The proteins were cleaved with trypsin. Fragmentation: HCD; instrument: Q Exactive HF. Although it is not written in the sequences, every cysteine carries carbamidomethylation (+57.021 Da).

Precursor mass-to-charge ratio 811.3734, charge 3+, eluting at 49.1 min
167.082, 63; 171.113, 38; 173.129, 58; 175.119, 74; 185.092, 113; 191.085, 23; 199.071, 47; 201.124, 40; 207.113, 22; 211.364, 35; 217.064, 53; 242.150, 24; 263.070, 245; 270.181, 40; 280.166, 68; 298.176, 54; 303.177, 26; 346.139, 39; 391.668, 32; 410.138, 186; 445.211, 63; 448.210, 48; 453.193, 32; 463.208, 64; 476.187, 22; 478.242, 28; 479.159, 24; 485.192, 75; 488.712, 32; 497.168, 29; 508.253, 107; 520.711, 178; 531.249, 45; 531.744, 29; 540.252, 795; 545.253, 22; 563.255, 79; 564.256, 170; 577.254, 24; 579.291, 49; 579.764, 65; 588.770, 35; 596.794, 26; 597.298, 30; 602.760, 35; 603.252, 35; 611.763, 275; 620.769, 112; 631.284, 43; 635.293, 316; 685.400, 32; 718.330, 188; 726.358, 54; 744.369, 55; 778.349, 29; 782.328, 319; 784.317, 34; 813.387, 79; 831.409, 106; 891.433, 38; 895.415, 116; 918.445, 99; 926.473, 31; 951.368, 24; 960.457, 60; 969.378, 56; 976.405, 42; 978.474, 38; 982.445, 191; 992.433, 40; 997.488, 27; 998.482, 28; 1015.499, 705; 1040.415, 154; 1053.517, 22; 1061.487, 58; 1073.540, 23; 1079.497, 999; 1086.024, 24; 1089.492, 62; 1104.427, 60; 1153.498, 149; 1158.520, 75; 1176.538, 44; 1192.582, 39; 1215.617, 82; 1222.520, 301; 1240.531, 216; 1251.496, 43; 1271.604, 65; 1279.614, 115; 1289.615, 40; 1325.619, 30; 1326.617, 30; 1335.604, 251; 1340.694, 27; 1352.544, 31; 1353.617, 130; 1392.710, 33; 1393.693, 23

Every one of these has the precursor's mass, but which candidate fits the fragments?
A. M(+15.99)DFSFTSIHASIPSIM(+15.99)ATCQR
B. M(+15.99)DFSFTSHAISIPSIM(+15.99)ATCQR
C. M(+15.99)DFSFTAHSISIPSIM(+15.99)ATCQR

B, namely M(+15.99)DFSFTSHAISIPSIM(+15.99)ATCQR. Series b and y, matched ions: 24 for A, 28 for B and 26 for C.

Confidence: near certain
Peak labels:
- internal-PS-H2O, 167.082
- internal-IS-CO, 173.129
- y_1, 175.119
- internal-PS, 185.092
- b_2-CH4SO, 199.071
- internal-IS, 201.124
- b_2, 263.070
- internal-SIP-H2O, 280.166
- internal-SIP, 298.176
- y_2, 303.177
- b_3-CH4SO, 346.139
- y_6++, 391.668
- b_3, 410.138
- internal-PSIM(+15.99), 445.211
- y_7++, 448.210
- y_3, 463.208
- b_8-H2O++, 476.187
- b_4-H2O, 479.159
- b_8++, 485.192
- b_4, 497.168
- y_9-CH4SO++, 508.253
- b_9++, 520.711
- y_9-H2O++, 531.249
- y_9-NH3++, 531.744
- y_9++, 540.252
- y_4, 564.256
- b_10++, 577.254
- y_10++, 596.794
- y_10++ isotope, 597.298
- b_11-H2O++, 611.763
- b_11++, 620.769
- y_5, 635.293
- y_6-CH4SO, 718.330
- y_6, 782.328
- y_7-CH4SO, 831.409
- y_7, 895.415
- y_8-CH4SO, 918.445
- b_8-H2O, 951.368
- b_8, 969.378
- y_8, 982.445
- y_9-CH4SO, 1015.499
- b_9, 1040.415
- y_9-H2O, 1061.487
- y_9, 1079.497
- b_10, 1153.498
- b_11-CH4SO, 1176.538
- y_10, 1192.582
- y_11-CH4SO, 1215.617
- b_11-H2O, 1222.520
- b_11, 1240.531
- y_11, 1279.614
- b_12-CH4SO, 1289.615
- a_12, 1325.619
- a_12 isotope, 1326.617
- b_12-H2O, 1335.604
- b_12, 1353.617
- y_12, 1392.710